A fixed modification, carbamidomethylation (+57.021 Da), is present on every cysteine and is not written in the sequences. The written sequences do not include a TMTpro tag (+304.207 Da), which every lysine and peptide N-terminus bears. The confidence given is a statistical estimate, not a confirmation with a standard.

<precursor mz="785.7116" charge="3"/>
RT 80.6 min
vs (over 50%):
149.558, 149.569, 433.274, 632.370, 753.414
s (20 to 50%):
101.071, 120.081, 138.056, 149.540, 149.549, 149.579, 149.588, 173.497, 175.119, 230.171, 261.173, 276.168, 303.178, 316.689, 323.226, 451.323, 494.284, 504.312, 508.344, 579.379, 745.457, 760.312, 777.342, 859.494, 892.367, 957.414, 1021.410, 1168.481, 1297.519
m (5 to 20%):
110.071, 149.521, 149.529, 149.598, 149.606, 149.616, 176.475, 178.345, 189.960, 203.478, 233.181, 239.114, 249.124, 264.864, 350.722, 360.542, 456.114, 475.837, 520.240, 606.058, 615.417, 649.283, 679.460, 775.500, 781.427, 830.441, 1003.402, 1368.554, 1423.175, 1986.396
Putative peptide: QAQLNQAEFEDQEDETR
Posterior probability: 0.90
Molecular formula: C91[13C]7H152N26[15N]2O39
Monoisotopic mass: 2354.0947 Da
Precursor error: +7.8 ppm
Explained intensity: 37%
Bonds covered: 15 of 16
Organism: Mus musculus
Order not fixed by the main ion series: D14-E15
Annotated peaks: 632.370 is b3; 433.274 is b1; 745.457 is b4; 1168.481 is y9; 859.494 is b5; 892.367 is y7; 777.342 is y6; 1021.410 is y8; 1297.519 is y10; 120.081 is Imm-F; 504.312 is b2; 175.119 is y1; 276.168 is y2; 101.071 is Imm-Q; 760.312 is y6-NH3; 1368.554 is y11; 649.283 is y5; 520.240 is y4; 1003.402 is y8-H2O

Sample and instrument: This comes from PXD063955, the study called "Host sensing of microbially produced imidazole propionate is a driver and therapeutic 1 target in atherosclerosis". In terms of species, the sample is from Mus musculus. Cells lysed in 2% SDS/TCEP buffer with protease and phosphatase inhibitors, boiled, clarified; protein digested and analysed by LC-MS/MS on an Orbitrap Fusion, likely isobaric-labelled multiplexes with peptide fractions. The proteins underwent trypsin digestion. The measurements used Orbitrap Fusion as the mass spectrometer and HCD for fragmentation.